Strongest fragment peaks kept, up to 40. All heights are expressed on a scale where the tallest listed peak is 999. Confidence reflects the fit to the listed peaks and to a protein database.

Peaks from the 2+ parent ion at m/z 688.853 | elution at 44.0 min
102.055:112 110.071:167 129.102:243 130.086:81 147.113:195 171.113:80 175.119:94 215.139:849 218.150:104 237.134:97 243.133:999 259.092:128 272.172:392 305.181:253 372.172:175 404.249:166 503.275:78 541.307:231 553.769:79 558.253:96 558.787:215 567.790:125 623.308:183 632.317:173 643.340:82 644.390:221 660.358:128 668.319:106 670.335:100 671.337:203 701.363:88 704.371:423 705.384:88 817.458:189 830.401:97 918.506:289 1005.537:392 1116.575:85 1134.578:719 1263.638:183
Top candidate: IEESTLYHVSAK - confident
Mods: none
Molecular formula: C61H97N15O21
Share of listed intensity explained: 79%
Bonds covered: 11 of 11
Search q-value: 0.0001
Precursor neutral mass: 1375.691 Da
Fragment annotation:
102.055 Imm-E
110.071 Imm-H
129.102 y1-H2O
130.086 y1-NH3
147.113 y1
215.139 a2
218.150 y2
237.134 internal-HV
243.133 b2
259.092 internal-EE
305.181 y3
372.172 b3
404.249 y4
503.275 y9++
541.307 y5
558.787 y10-H2O++
567.790 y10++
623.308 y11-H2O++
632.317 y11++
704.371 y6
817.458 y7
918.506 y8
1005.537 y9
1116.575 y10-H2O
1134.578 y10
1263.638 y11

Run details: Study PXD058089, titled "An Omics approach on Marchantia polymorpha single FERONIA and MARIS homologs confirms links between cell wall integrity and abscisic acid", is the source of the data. Origin (species): Marchantia polymorpha. The proteins had been digested by trypsin. Instrument: Q Exactive Plus; fragmentation: HCD.